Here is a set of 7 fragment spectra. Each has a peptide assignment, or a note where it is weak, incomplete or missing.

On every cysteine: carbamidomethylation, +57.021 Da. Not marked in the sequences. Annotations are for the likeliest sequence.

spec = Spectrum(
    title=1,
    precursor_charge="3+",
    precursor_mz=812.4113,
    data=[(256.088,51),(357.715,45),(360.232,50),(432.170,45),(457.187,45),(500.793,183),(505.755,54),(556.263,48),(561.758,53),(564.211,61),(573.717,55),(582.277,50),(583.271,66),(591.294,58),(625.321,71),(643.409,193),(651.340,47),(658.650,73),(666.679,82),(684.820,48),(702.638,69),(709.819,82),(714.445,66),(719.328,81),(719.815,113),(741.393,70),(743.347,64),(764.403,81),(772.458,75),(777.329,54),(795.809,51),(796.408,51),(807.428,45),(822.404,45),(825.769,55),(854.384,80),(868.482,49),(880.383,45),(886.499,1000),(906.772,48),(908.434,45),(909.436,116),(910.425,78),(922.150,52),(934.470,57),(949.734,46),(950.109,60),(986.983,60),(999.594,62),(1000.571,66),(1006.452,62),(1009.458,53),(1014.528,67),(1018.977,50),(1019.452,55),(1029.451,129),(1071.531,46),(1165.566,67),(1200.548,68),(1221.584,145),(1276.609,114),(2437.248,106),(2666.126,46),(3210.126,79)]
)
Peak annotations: 643.409 [y6]; 714.445 [y7 +A]; 886.499 [y9 +N[Deamidated]G]; 999.594 [y10 +I]; 764.403 [y16++]; 1014.528 [y20++]; 908.434 [b7]; 582.277 [b10++ +PTG]; 1071.531 [y21-NH3++]; 709.819 [b13-H2O++]; 432.170 [int. MYH]
Putative peptide: IYMYHLSPTGGTDIN[Deamidated]GALQAAIK - uncertain, 55%
Measured neutral mass: 2434.212 Da

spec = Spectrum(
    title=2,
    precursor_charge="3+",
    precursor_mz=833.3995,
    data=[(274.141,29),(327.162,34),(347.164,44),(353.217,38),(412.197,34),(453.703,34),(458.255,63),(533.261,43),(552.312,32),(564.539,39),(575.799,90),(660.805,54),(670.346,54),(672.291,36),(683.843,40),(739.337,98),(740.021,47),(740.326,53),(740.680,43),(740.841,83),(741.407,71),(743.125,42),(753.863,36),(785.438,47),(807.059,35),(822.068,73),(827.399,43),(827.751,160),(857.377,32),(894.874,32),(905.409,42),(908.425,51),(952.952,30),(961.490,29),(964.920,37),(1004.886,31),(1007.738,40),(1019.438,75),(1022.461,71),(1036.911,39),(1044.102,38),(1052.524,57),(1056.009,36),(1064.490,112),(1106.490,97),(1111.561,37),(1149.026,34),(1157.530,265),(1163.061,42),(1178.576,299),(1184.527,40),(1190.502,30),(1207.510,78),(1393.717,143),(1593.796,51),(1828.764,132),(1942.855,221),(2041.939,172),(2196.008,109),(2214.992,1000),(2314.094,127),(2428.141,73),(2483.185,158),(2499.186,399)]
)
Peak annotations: nothing assigned
Putative peptide: unidentified
Measured neutral mass: 2497.177 Da

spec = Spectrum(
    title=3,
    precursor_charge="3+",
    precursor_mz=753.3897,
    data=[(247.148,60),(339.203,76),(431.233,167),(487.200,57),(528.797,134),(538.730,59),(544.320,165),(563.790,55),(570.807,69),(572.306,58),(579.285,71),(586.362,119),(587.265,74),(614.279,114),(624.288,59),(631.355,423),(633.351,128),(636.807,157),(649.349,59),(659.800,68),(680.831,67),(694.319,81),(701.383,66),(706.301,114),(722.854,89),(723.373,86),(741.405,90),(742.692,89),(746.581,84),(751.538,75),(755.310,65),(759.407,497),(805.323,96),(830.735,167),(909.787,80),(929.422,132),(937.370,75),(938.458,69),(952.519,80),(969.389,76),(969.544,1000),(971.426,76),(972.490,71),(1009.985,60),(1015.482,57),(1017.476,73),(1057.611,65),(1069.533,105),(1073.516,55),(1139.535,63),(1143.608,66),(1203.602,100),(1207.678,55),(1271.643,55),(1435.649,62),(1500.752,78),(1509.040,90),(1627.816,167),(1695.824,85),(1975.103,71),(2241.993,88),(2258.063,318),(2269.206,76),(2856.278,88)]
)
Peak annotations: 431.233 [y3 +QQR]; 544.320 [y4 +L]; 631.355 [y5 +S]; 759.407 [y6 +Q]; 969.544 [y8 +PL]; 528.797 [y9++ +S]; 1143.608 [y10 +S]; 572.306 [y10++]; 1627.816 [b15]; 741.405 [y6-H2O]; 952.519 [y8-NH3]; 563.790 [y10-NH3++]; 636.807 [b12-NH3++]; 339.203 [int. PLQ]
Putative peptide: LKETIDNN[Deamidated]SVSSPLQSLQQR - uncertain, 50%; alternatively LKETIDN[Deamidated]NSVSSPLQSLQQR - outside chance, 30%
Measured neutral mass: 2257.147 Da

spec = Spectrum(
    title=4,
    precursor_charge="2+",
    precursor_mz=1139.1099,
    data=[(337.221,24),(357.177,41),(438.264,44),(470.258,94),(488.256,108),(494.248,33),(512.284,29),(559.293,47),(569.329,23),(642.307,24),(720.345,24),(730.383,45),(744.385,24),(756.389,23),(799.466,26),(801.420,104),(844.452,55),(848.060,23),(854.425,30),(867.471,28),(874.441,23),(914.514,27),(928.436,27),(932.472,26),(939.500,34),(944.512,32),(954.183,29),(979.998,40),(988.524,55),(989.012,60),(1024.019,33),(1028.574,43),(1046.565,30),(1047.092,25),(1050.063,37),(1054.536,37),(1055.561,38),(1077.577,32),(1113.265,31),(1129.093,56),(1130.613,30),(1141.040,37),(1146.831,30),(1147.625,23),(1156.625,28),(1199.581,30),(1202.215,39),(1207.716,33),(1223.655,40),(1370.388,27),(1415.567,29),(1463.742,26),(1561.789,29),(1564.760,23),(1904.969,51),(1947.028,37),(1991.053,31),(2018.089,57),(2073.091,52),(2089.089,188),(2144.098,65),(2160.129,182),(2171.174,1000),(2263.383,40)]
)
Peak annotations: 1054.536 [y10]; 357.177 [b3 +LNE]; 470.258 [b4 +I]; 569.329 [b5 +V]; 1223.655 [b12]; 1904.969 [b18]; 988.524 [b19++ +A]; 2089.089 [b20 +L]; 2160.129 [b21 +A]; 979.998 [b19-NH3++]
Putative peptide: LNEIVDAANAVISHIDQTALAV - favoured, 75%
Measured neutral mass: 2276.205 Da

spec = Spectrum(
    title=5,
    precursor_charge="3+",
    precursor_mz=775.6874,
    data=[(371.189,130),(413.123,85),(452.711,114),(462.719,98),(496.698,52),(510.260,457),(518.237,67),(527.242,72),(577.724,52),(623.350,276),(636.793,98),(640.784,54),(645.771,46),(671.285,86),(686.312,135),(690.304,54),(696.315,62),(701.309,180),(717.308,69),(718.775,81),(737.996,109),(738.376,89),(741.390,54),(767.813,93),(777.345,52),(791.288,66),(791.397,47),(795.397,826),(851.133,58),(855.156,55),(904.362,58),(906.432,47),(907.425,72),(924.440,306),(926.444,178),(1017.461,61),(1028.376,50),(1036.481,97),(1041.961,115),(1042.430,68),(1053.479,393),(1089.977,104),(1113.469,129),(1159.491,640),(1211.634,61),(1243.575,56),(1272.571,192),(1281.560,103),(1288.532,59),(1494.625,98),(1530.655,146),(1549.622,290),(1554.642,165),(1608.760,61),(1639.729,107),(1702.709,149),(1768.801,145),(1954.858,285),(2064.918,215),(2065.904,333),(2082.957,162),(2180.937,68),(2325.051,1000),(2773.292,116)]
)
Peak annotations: 510.260 [y4]; 623.350 [y5 +L]; 738.376 [y6 +D]; 795.397 [y7 +G]; 924.440 [y8 +E]; 462.719 [y8++]; 1053.479 [y9 +E]; 527.242 [y9++]; 1639.729 [y14]; 1768.801 [y15 +E]; 1954.858 [y16 +W]; 2082.957 [y17 +Q]; 1041.961 [y17++]; 737.996 [y18+++ +E]; 371.189 [b3 +LEQ]; 686.312 [b5 +WE]; 1159.491 [b9]; 1272.571 [b10 +I]; 636.793 [b10++]; 701.309 [b11++ +E]; 1530.655 [b12 +E]; 1702.709 [b14 +GD]; 1089.977 [b18++]; 906.432 [y8-H2O]; 907.425 [y8-NH3]; 518.237 [y9-H2O++]; 690.304 [y12-NH3++]; 1494.625 [y13-NH3]; 2064.918 [y17-H2O]; 2065.904 [y17-NH3]; 2325.051 [prec]
Putative peptide: LEQWEKDDDIEEGDLPEHK - secure, 99%
Modified residues: none
Calculated monoisotopic mass: 2324.0445 Da
Bond coverage: 13 of 18
Species: Mus musculus
Measured neutral mass: 2324.040 Da
Termini: one end was not made by the enzyme
Stretches of unproven order: K6-D9, P16-H18

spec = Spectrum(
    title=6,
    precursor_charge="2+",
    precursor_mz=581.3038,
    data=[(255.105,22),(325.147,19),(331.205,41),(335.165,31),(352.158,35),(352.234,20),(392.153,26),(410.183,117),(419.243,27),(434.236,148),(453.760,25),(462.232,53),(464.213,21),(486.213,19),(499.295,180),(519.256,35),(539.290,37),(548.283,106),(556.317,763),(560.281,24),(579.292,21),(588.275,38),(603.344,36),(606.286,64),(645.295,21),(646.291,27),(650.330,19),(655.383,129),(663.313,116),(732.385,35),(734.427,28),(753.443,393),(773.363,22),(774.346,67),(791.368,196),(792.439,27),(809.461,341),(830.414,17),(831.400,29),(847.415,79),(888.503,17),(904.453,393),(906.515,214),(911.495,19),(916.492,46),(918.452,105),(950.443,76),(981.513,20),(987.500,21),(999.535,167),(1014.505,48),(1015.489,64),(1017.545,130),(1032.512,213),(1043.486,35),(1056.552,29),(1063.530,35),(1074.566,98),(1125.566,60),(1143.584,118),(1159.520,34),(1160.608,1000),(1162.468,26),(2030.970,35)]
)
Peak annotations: 331.205 [y3 +GVR]; 499.295 [y5 +PA]; 556.317 [y6 +G]; 655.383 [y7 +V]; 809.461 [y9 +GP]; 906.515 [y10 +P]; 453.760 [y10++]; 1017.545 [y11 +Q[Ammonia-loss]]; 1074.566 [y12 +G]; 606.286 [b7]; 663.313 [b8 +G]; 831.400 [b10 +PA]; 987.500 [b12 +GV]; 539.290 [y6-NH3]; 792.439 [y9-NH3]; 392.153 [b5-H2O]; 588.275 [b7-H2O]; 645.295 [b8-H2O]; 646.291 [b8-NH3]
Putative peptide: SGQ[Ammonia-loss]PGPVGPAGVR - favoured, 75%
Measured neutral mass: 1160.593 Da

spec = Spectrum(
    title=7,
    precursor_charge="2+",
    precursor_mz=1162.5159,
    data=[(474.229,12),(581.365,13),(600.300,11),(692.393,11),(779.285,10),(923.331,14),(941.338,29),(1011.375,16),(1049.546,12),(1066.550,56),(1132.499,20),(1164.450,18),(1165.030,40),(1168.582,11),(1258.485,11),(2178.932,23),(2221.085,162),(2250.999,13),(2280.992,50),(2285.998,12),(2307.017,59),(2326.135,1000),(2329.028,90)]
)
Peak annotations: 474.229 [y4]; 1066.550 [y10]; 941.338 [b8]; 1258.485 [b11 +SET]; 1049.546 [y10-NH3]; 923.331 [b8-H2O]
Putative peptide: DAMMSQNYSETPGPEVIVNNQ - uncertain, 60%
Measured neutral mass: 2323.017 Da

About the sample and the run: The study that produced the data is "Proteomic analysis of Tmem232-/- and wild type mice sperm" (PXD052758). Sample origin: Mus musculus. Proteins were digested with trypsin. Spectra from timsTOF Pro. Charge deconvolution was applied to those fragments whose charge was readable.